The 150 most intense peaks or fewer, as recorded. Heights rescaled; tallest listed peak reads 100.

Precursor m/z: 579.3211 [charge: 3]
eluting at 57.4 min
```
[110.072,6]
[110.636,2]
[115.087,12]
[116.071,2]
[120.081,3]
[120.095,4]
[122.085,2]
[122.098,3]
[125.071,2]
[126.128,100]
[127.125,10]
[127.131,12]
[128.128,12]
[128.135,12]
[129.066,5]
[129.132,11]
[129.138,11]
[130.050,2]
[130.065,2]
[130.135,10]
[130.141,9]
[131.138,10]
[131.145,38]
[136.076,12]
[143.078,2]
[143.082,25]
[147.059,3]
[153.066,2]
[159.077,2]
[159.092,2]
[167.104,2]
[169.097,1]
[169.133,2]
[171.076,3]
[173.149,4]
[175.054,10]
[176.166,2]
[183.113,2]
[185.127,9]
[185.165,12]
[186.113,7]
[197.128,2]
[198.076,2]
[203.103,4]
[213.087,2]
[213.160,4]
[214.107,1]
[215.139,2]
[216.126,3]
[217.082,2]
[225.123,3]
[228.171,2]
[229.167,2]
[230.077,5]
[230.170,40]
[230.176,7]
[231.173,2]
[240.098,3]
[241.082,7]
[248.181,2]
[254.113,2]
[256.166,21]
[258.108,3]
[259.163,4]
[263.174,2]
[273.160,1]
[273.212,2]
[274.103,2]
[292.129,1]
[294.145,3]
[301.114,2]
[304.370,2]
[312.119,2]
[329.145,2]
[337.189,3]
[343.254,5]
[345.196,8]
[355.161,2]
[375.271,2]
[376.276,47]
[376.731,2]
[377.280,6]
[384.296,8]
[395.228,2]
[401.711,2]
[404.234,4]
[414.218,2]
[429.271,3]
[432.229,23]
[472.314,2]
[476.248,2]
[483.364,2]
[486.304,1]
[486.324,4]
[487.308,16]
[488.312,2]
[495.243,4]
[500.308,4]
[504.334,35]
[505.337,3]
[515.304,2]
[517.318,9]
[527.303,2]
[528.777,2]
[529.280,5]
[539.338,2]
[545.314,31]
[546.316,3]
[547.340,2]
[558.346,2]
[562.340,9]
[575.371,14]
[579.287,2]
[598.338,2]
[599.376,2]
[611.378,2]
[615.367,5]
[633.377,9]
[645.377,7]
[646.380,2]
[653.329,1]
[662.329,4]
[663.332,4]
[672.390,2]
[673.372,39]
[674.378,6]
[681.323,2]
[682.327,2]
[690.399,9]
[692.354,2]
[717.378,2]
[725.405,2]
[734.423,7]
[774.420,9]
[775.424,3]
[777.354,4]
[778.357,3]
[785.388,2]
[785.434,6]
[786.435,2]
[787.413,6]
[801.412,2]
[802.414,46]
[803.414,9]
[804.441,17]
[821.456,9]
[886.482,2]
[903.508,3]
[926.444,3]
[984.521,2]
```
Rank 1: (tmt)-DSLQELSTEQK(tmt) - confident, 99%
Chemical formula: C68[13C]8H128N16[15N]2O27; Theoretical neutral mass: 1734.9405 Da; Precursor mass error: +0.5 ppm; Intensity explained: 61%; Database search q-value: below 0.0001; Protein match: Nuclear pore complex protein Nup88 (NUP88, Q99567); Neutral mass: 1734.941 Da; Residues the ladder does not order: none
Marked peaks: y1 (376.276); y2 (504.334); y3 (633.377); y4 (734.423); y5 (821.456); b1 (345.196); b2 (432.229); b3 (545.314); b4 (673.372); b5 (802.414); y2-H2O (486.324); y2-NH3 (487.308); y3-H2O (615.367); b2-H2O (414.218); b3-H2O (527.303); b5-NH3 (785.388); b7-H2O (984.521); a2 (404.234); a3 (517.318); a4 (645.377); a5 (774.420); int(QE-H2O) (240.098); int(QE) (258.108); whole tag (230.170); reporter (126.128); reporter (127.125); reporter (127.131); reporter (128.128); reporter (128.135); reporter (129.132); reporter (129.138); reporter (130.135); reporter (130.141); reporter (131.138); reporter (131.145); whole tag isotope (231.173); y1 isotope (377.280); y2-NH3 isotope (488.312); y2 isotope (505.337); b3 isotope (546.316); a4 isotope (646.380); b4 isotope (674.378); a5 isotope (775.424); b5 isotope (803.414)

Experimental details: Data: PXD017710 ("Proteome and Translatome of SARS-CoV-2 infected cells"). The origin of the sample is Homo sapiens. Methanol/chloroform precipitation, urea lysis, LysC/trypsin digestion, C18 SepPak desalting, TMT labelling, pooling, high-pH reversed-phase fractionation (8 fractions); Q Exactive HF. The sample: run type: fraction series; material: cells; fraction: 2. Protein digestion was performed with trypsin. MS2 spectra: HCD, acquired on Q Exactive HF.